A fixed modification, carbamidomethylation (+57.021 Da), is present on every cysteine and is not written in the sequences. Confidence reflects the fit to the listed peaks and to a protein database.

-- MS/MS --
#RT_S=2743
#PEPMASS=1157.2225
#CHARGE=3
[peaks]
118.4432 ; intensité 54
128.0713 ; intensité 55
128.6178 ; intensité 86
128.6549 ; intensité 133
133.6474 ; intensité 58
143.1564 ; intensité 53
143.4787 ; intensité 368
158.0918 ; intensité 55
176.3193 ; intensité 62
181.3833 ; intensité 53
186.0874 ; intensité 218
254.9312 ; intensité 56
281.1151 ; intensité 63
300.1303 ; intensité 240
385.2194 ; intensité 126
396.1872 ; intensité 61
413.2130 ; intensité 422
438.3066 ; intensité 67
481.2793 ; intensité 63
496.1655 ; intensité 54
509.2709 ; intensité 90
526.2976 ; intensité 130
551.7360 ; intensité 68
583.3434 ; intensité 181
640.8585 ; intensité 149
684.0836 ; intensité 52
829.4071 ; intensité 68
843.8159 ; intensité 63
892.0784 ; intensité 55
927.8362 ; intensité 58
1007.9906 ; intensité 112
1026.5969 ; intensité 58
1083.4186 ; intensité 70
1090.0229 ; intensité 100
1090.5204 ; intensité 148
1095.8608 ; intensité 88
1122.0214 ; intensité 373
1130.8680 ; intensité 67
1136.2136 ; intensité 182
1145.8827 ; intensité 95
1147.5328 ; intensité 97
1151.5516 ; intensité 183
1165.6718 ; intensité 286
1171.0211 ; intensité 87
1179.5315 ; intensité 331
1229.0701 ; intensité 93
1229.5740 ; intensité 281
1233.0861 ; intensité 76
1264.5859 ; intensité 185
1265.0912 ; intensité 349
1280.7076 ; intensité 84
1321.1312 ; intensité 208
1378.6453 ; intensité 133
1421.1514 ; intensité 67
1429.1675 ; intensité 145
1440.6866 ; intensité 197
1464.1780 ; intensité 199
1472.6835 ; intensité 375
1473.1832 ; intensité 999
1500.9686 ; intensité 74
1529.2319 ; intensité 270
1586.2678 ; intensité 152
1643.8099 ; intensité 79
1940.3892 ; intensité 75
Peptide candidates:
1. NANLISTDIAVDNDVNM[+15.9949]EEDDKPGPSRPATVR, probability 0.90
Chemical formula: C142H233N43O56S | Theoretical neutral mass: 3468.6427 Da | Precursor error: +0.9 ppm | Intensity explained: 69% | Bonds covered: 14 of 31 | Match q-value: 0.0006 | Protein match: Condensin complex subunit capg-1 (capg-1, G5EFJ4) | Location: 1055-1086 | Species: Caenorhabditis elegans | Measured neutral mass: 3468.646 Da | Order taken from the database: N1-A2, N13-D20, K22-R27, P28-R32
Fragment annotation:
ion	m/z
a2	158.0918
b2	186.0874
b3	300.1303
y7-NH3++	385.2194
b4-NH3	396.1872
b4	413.2130
b5-NH3	509.2709
b5	526.2976
y11++	583.3434
y12++	640.8585
b8	829.4071
y20-CH4SO++	1090.0229
y20-CH4SO++ M+1	1090.5204
y20++	1122.0214
y21-CH4SO++	1147.5328
p-NH3+++	1151.5516
y11	1165.6718
y21-NH3++	1171.0211
y21++	1179.5315
y22++	1229.0701
y23++	1264.5859
y23++ M+1	1265.0912
y12	1280.7076
y24++	1321.1312
y25++	1378.6453
y26++	1429.1675
y27-CH4SO++	1440.6866
b27++	1464.1780
y27++	1472.6835
y27++ M+1	1473.1832
y28++	1529.2319

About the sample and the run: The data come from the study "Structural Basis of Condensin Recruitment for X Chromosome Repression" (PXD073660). The sample was sourced from Caenorhabditis elegans. Experimental condition: treatment: BS3 cross-linking; dose: 0.5 mM BS3; extract: in-gel trypsin digest of cross-linked bands. Protease for the digest: trypsin. MS/MS acquired on Orbitrap Ascend.